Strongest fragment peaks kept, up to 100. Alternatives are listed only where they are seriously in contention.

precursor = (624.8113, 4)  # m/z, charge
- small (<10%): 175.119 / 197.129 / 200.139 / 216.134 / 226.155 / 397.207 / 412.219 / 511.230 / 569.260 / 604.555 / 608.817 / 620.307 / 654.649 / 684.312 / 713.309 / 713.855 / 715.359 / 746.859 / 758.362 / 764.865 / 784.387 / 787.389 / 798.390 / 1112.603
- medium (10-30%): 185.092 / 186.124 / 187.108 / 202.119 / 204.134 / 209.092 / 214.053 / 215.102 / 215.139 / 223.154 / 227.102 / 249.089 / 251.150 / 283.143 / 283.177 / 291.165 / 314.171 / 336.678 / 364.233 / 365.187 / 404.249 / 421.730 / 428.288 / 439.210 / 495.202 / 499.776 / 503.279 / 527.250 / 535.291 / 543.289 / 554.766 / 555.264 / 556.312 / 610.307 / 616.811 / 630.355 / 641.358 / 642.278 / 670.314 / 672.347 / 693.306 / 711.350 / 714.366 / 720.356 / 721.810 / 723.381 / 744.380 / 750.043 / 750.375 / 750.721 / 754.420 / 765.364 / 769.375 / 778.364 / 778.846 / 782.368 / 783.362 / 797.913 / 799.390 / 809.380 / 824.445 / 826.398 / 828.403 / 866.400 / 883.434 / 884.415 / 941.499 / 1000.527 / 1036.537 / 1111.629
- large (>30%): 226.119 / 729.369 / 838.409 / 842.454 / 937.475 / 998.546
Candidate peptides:
1. TM(ox)DADHSKSPEGLLGVLGHMLSGK (prob. 0.99)
Molecular formula: C105H174N30O36S2; Theoretical neutral mass: 2495.2148 Da; Bond coverage: 13 of 23; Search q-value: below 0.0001; Protein match: Mediator of RNA polymerase II transcription subunit 24 (Med24, Q99K74); Protein positions: 421-444; Neutral mass: 2495.216 Da; Order taken from the database: T1-M2, D3-S9, P10-E11, G12-L13, G23-K24
What each peak is: 185.092 -> b2-CH4SO+ | 186.124 -> y2-H2O+ | 187.108 -> y2-NH3+ | 204.134 -> y2+ | 249.089 -> b2+ | 291.165 -> y3+ | 336.678 -> y6++ | 365.187 -> y7++ | 397.207 -> int(PEGL) | 404.249 -> y4+ | 421.730 -> y8++ | 439.210 -> int(LGHM) | 495.202 -> b9++ | 499.776 -> y10++ | 503.279 -> y15+++ | 535.291 -> y5+ | 556.312 -> y11++ | 620.307 -> parent-H2O++++ | 641.358 -> y13++ | 654.649 -> b19+++ | 672.347 -> y6+ | 693.306 -> b13++ | 711.350 -> y7-H2O+ | 729.369 -> y7+ | 750.043 -> y22+++ | 750.375 -> y22+++ isotope | 754.420 -> y15++ | 778.364 -> b15++ | 824.445 -> y8-H2O+ | 842.454 -> y8+ | 998.546 -> y10+ | 1111.629 -> y11+

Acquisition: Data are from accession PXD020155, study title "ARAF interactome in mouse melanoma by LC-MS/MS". The sample is from Mus musculus. Digestion: trypsin. Instrument: Q Exactive HF-X; fragmentation: HCD.